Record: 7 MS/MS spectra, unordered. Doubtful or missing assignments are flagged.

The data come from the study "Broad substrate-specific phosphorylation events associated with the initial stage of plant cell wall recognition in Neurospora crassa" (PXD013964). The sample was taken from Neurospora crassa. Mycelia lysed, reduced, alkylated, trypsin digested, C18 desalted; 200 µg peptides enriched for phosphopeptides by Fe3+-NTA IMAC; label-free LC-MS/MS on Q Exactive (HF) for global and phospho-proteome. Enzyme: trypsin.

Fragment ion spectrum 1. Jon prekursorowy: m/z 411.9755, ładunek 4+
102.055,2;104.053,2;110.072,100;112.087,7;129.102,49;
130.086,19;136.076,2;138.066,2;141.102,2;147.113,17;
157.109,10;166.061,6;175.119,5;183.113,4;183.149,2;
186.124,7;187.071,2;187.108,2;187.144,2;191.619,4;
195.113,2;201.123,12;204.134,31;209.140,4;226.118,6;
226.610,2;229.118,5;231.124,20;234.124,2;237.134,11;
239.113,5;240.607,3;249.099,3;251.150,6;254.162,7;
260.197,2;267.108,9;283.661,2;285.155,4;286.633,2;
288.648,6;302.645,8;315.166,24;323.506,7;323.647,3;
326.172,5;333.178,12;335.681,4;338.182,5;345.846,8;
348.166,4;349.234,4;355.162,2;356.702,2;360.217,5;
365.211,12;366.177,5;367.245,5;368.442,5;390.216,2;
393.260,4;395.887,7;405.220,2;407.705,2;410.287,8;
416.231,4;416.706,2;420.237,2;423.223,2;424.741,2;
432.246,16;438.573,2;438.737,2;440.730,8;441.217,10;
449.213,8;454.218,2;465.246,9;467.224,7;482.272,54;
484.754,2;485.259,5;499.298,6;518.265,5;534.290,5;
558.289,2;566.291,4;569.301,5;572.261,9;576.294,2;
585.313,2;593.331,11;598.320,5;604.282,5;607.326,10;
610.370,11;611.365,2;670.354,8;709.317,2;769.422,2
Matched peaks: 147.113 is y1, 204.134 is y2, 333.178 is y3, 432.246 is y4, 569.301 is y5, 285.155 is y5++, 670.354 is y6, 335.681 is y6++, 769.422 is y7, 518.265 is y9++, 345.846 is y9+++, 254.162 is b2, 367.245 is b3, 482.272 is b4, 610.370 is b5, 438.737 is b7++, 607.326 is b10++, 405.220 is b10+++, 129.102 is y1-H2O, 130.086 is y1-NH3, 186.124 is y2-H2O, 187.108 is y2-NH3, 315.166 is y3-H2O, 440.730 is y8-H2O++, 441.217 is y8-NH3++, 237.134 is b2-NH3, 349.234 is b3-H2O, 175.119 is b3-H2O++, 465.246 is b4-NH3, 365.211 is b6-H2O++, 598.320 is b10-H2O++, 183.113 is int. VT-H2O, 187.071 is int. EG, 201.123 is int. VT, 229.118 is int. LD, 239.113 is int. TH, 249.099 is int. HE-H2O, 267.108 is int. HE, 326.172 is int. PLD, 338.182 is int. VTH, 348.166 is int. HEV-H2O, 366.177 is int. HEV, 467.224 is int. HEVT, 102.055 is imm(E), 110.072 is imm(H), 112.087 is imm(R-NH3)
Rank 1: RPLDKHEVTHVEGK, confident, 99%
Explained intensity: 71%; Bonds covered: 11 of 13; Source protein: Isoleucine--tRNA ligase, cytoplasmic (NCU03575, Q1K4T0); Precursor neutral mass: 1643.873 Da

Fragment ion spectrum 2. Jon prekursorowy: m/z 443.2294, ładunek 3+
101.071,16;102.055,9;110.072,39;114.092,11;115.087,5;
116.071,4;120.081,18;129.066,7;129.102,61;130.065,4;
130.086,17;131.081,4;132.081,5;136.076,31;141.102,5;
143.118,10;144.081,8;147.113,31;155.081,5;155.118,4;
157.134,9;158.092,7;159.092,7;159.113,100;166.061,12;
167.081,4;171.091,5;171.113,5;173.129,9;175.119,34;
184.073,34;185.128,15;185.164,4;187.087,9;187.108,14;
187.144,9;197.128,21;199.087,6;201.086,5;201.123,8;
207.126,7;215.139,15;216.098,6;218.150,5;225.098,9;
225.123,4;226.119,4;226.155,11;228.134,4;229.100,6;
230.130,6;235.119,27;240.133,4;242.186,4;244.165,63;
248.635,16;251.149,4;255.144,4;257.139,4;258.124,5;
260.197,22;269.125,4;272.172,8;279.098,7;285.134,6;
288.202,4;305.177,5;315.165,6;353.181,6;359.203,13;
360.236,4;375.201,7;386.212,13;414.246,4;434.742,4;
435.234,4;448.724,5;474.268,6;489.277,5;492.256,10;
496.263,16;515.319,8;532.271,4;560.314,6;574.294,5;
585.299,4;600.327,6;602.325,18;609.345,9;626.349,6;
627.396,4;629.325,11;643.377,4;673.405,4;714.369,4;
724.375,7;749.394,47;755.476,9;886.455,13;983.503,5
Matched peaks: 175.119 is y1, 375.201 is y3, 474.268 is y4, 602.325 is y5, 749.394 is y6, 886.455 is y7, 983.503 is y8, 492.256 is y8++, 187.108 is b2, 158.092 is y1-NH3, 585.299 is y5-NH3, 240.133 is b3-H2O, 159.113 is a2, 101.071 is imm(Q), 102.055 is imm(E), 110.072 is imm(H), 120.081 is imm(F)
Rank 1: SVASPHFQVAER, confident, 99%
Explained intensity: 30%; Bonds covered: 8 of 11; Source protein: Serine/threonine-protein phosphatase 2A 56 kDa regulatory subunit (NCU03786, Q7S7P2); Precursor neutral mass: 1326.666 Da

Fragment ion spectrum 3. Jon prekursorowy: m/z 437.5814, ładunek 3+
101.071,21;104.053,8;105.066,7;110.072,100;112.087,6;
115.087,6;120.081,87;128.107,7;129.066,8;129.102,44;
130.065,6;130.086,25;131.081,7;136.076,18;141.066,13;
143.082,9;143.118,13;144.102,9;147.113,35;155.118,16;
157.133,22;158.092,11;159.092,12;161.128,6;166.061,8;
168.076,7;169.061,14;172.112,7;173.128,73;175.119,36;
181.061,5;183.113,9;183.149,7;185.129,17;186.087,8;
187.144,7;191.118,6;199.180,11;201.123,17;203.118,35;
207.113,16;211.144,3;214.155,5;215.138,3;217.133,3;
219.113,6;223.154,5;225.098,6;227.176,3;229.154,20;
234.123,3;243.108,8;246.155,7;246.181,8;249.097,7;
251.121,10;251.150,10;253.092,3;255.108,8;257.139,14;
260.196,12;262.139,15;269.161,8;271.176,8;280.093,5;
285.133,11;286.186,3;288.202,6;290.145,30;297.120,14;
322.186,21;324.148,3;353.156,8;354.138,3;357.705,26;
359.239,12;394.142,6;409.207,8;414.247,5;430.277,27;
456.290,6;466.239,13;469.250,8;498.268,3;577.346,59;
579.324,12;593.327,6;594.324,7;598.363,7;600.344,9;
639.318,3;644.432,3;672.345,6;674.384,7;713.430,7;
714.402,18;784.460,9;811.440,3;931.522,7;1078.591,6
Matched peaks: 175.119 is y1, 288.202 is y2, 359.239 is y3, 430.277 is y4, 577.346 is y5, 714.402 is y6, 357.705 is y6++, 414.247 is y7++, 186.087 is b2, 271.176 is y2-NH3, 168.076 is b2-H2O, 169.061 is b2-NH3, 297.120 is b3-NH3, 353.156 is b4-H2O, 354.138 is b4-NH3, 466.239 is b5-H2O, 579.324 is b6-H2O, 101.071 is a1, 158.092 is a2, 243.108 is int. GQG, 110.072 is imm(H), 112.087 is imm(R-NH3), 120.081 is imm(F)
Rank 1: QGQGLLHFAALR, confident, 99%
Explained intensity: 38%; Bonds covered: 8 of 11; Source protein: DNA mismatch repair protein HSM3 N-terminal domain-containing protein (NCU07657, Q7SAX5); Precursor neutral mass: 1309.722 Da

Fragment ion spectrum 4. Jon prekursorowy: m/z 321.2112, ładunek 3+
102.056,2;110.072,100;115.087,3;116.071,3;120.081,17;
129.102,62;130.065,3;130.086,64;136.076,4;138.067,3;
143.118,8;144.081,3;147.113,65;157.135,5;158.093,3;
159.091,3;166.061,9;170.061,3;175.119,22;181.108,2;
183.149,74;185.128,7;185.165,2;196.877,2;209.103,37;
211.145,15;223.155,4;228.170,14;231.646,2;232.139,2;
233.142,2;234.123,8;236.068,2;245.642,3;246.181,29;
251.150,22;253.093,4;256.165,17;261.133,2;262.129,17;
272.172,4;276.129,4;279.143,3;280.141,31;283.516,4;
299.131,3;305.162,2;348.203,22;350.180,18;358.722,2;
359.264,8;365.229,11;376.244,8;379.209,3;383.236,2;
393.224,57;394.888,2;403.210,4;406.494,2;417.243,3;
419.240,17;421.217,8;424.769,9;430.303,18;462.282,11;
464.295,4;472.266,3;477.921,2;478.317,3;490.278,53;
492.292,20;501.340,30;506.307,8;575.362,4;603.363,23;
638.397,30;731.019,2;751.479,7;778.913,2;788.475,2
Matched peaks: 147.113 is y1, 246.181 is y2, 359.264 is y3, 430.303 is y4, 501.340 is y5, 638.397 is y6, 751.479 is y7, 376.244 is y7++, 424.769 is y8++, 283.516 is y8+++, 211.145 is b2, 603.363 is b6, 358.722 is b7++, 129.102 is y1-H2O, 130.086 is y1-NH3, 228.170 is y2-H2O, 183.149 is a2, 575.362 is a6, 157.135 is int. AI-CO, 181.108 is int. HA-CO, 185.128 is int. AI, 209.103 is int. HA, 223.155 is int. LH-CO, 251.150 is int. LH, 256.165 is int. AAI, 280.141 is int. HAA, 348.203 is int. PLH, 393.224 is int. LHAA, 419.240 is int. PLHA, 490.278 is int. PLHAA, 110.072 is imm(H)
Rank 1: LPLHAAIVK, confident, 99%
Explained intensity: 76%; Bonds covered: 8 of 8; Source protein: Cytochrome P450 51 (NCU02624, Q7SDI6); Precursor neutral mass: 960.612 Da

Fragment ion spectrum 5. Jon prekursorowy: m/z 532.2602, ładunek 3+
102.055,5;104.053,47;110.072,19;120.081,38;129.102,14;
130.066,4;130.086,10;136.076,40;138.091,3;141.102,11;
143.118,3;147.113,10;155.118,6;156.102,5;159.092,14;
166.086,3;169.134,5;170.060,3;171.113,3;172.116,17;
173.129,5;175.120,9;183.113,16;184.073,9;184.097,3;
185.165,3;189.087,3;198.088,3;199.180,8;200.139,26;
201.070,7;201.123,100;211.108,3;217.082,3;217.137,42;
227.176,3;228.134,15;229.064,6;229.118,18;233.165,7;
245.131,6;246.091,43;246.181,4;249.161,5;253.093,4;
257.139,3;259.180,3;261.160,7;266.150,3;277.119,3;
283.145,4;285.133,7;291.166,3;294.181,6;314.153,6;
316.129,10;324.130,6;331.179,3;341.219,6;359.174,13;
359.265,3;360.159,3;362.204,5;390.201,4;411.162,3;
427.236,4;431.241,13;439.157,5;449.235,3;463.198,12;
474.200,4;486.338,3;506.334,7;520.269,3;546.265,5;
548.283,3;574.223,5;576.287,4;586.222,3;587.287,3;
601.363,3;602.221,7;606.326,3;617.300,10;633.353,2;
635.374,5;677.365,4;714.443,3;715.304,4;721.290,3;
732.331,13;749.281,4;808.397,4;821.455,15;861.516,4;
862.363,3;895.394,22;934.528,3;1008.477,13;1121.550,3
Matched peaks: 147.113 is y1, 294.181 is y2, 431.241 is y3, 546.265 is y4, 617.300 is y5, 732.331 is y6, 895.394 is y7, 1008.477 is y8, 1121.550 is y9, 229.118 is b2, 360.159 is b3, 474.200 is b4, 587.287 is b5, 129.102 is y1-H2O, 130.086 is y1-NH3, 715.304 is y6-NH3, 211.108 is b2-H2O, 201.123 is a2, 199.180 is int. IL-CO, 200.139 is int. NI-CO, 217.137 is int. LM-CO, 227.176 is int. IL, 228.134 is int. NI, 245.131 is int. LM, 246.091 is int. MN, 253.093 is int. DH, 257.139 is int. HF-CO, 285.133 is int. HF, 324.130 is int. ADH, 341.219 is int. NIL, 359.174 is int. LMN, 439.157 is int. DADH, 104.053 is imm(M), 110.072 is imm(H), 120.081 is imm(F), 136.076 is imm(Y)
Rank 1: DLMNILYDADHFK, confident, 99%
Explained intensity: 64%; Bonds covered: 11 of 12; Source protein: Nucleolar GTP-binding protein 1 (NCU05289, Q7S908); Precursor neutral mass: 1593.759 Da

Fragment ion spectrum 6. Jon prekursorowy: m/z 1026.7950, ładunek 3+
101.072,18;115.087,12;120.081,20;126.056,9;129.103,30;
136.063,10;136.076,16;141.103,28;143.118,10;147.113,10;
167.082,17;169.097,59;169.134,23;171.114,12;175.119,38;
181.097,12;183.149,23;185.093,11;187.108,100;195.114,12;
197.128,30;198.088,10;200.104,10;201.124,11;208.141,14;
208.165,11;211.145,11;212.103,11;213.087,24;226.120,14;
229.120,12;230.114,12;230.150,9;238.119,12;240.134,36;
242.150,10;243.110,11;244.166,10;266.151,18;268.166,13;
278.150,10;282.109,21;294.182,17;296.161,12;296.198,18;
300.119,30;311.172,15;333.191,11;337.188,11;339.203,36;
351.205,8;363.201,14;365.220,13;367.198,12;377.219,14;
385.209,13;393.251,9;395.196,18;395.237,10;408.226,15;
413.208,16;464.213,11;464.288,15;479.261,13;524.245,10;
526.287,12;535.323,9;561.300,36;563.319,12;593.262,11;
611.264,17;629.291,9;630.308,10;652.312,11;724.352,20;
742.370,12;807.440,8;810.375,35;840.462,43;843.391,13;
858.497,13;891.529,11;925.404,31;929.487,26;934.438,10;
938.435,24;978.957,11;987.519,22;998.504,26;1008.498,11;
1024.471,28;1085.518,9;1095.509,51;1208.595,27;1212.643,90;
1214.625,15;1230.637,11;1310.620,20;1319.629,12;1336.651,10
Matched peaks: 175.119 is y1, 524.245 is y4, 652.312 is y5, 810.375 is y7, 925.404 is y8, 1024.471 is y9, 1095.509 is y10, 1208.595 is y11, 1336.651 is y12, 243.110 is b2, 1319.629 is y12-NH3, 843.391 is b8-NH3, 101.072 is a1, 136.076 is imm(Y)
Rank 1: QNSTATKEPS[+79.9663]VAGT[+79.9663]PLQIAVDSAQEYGR, unlikely, 20%; or QNS[+79.9663]TATKEPSVAGT[+79.9663]PLQIAVDSAQEYGR, unlikely, 20%; or QNS[+79.9663]TATKEPS[+79.9663]VAGTPLQIAVDSAQEYGR, unlikely, 10%; or QNST[+79.9663]ATKEPSVAGT[+79.9663]PLQIAVDSAQEYGR, unlikely, 10%
The site of the modification is ambiguous.
Precursor neutral mass: 3077.363 Da

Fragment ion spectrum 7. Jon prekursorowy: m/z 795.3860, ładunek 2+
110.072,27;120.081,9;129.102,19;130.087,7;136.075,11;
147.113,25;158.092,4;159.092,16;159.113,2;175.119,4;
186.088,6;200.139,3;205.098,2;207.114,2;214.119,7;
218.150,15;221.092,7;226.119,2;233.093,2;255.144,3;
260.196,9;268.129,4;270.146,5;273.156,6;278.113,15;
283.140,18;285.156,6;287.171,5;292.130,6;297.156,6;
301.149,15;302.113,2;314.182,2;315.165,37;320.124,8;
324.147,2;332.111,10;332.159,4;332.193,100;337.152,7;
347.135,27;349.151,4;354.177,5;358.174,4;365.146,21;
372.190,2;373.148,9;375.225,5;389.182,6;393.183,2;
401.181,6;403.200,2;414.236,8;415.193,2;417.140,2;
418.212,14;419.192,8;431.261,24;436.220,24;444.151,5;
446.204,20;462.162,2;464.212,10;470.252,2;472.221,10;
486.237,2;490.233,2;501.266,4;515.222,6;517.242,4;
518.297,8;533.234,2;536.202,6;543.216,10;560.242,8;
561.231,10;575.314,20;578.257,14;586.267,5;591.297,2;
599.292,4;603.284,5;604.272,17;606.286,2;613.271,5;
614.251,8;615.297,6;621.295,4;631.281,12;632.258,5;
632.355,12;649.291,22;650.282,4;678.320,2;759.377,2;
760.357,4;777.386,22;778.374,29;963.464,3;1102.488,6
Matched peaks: 147.113 is y1, 470.252 is y3, 963.464 is y7, 599.292 is y9++, 678.320 is y11++, 393.183 is b4, 490.233 is b5, 129.102 is y1-H2O, 130.087 is y1-NH3, 472.221 is b5-H2O, 1102.488 is b10-H2O, 207.114 is a2, 110.072 is imm(H), 120.081 is imm(F), 136.075 is imm(Y), 159.092 is imm(W)
Rank 1: FSTGPHTQYTHWK, probable, 85%
Explained intensity: 16%; Bonds covered: 6 of 12; Source protein: Protein arginine N-methyltransferase 1 (prm-1, Q7SD47); Precursor neutral mass: 1588.757 Da